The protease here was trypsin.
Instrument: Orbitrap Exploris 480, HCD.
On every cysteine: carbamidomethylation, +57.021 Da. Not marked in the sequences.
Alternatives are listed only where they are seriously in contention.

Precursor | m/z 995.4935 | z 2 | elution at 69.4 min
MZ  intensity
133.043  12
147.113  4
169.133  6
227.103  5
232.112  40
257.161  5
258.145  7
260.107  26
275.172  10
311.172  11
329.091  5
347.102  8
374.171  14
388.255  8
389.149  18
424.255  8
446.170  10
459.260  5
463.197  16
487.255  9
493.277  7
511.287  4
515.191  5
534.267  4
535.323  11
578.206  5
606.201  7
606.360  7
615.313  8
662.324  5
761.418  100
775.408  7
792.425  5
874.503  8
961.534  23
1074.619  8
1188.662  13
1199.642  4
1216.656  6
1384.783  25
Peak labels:
| m/z | ion |
|---|---|
| 147.113 | y1 +K |
| 275.172 | y2 +Q |
| 388.255 | y3 +I |
| 535.323 | y4 +F |
| 761.418 | y6 +PE |
| 874.503 | y7 +I |
| 961.534 | y8 +S |
| 1074.619 | y9 +I |
| 1188.662 | y10 +N |
| 1384.783 | y12 +PV |
| 260.107 | b2 +CV |
| 389.149 | b3 +E |
| 446.170 | b4 +G |
| 606.201 | b5 +C |
| 257.161 | y2-H2O |
| 258.145 | y2-NH3 |
| 133.043 | a1 |
| 232.112 | a2 |
| 578.206 | a5 |
| 227.103 | internal PE |
| 311.172 | internal PVN |
| 329.091 | internal EGC-H2O |
| 347.102 | internal EGC |
| 374.171 | internal PEF |
| 424.255 | internal PVNI |
| 487.255 | internal IPEF |
| 511.287 | internal PVNIS |
| 615.313 | internal PEFIQ |
Matches: {"CVEGCPVNISIPEFIQK": "high, 99%"}
Molecular formula: C87H140N22O27S2 | Monoisotopic mass: 1988.9700 Da | Error: +1.2 ppm | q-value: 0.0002 | Precursor neutral mass: 1988.972 Da